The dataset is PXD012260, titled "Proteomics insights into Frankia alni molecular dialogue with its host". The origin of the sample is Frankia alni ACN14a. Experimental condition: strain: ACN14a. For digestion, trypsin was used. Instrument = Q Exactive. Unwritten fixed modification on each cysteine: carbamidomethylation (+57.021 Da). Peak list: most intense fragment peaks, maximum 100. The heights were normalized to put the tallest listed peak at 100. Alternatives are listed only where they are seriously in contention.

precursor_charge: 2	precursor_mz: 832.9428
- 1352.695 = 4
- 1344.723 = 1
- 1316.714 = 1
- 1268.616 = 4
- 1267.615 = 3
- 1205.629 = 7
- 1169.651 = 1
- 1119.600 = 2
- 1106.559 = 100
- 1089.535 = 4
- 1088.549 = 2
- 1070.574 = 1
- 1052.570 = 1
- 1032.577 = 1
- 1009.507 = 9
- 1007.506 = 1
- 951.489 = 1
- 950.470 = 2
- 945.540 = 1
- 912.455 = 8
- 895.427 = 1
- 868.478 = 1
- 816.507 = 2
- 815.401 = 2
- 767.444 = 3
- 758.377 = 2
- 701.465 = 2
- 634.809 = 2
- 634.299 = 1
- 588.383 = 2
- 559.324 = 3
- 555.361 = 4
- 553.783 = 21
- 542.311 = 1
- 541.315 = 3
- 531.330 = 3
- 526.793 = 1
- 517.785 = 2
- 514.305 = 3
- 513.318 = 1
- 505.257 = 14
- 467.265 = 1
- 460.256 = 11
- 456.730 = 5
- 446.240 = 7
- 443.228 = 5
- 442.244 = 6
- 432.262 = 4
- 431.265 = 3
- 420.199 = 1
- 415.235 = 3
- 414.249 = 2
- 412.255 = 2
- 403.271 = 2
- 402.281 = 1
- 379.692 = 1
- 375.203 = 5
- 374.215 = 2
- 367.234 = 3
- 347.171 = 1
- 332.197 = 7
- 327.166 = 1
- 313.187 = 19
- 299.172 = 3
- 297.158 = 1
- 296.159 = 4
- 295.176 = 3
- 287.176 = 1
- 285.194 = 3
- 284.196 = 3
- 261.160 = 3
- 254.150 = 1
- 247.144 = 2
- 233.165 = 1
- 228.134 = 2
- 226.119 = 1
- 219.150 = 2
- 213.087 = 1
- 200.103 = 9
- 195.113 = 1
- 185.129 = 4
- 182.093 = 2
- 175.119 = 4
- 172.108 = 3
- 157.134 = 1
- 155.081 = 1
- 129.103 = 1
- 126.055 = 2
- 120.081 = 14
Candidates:
1) QALFVPPPGPGTEQAR	very strong
Modifications: none
Chemical formula: C75H117N21O22
Calculated mass: 1663.8682 Da
Precursor error: +1.7 ppm
Matched intensity: 77%
Backbone bonds with an ion: 10 of 15
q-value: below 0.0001
Protein's organism: Frankia alni
Measured neutral mass: 1663.871 Da
Stretches of unproven order: Q1-A2, P10-E13, Q14-A15
Peak identities:
ion	m/z
imm(F)	120.081
internal-PG	155.081
internal-AL-CO	157.134
a(2)	172.108
y(1)	175.119
b(2)-H2O	182.093
internal-AL	185.129
internal-PP	195.113
b(2)	200.103
internal-FV-CO	219.150
internal-LF-CO	233.165
internal-FV	247.144
internal-LF	261.160
a(3)	285.194
b(3)-H2O	295.176
b(3)-NH3	296.159
b(3)	313.187
internal-ALF	332.197
y(3)	374.215
internal-ALFV	431.265
a(4)	432.262
b(4)-H2O	442.244
b(4)-NH3	443.228
internal-PPPGP	446.240
y(9)(2+)	456.730
b(4)	460.256
y(10)(2+)	505.257
a(5)	531.330
b(5)-H2O	541.315
y(11)(2+)	553.783
b(5)	559.324
y(7)	758.377
y(8)	815.401
y(9)-NH3	895.427
y(9)	912.455
y(10)	1009.507
y(11)-H2O	1088.549
y(11)-NH3	1089.535
y(11)	1106.559
y(12)	1205.629
y(13)	1352.695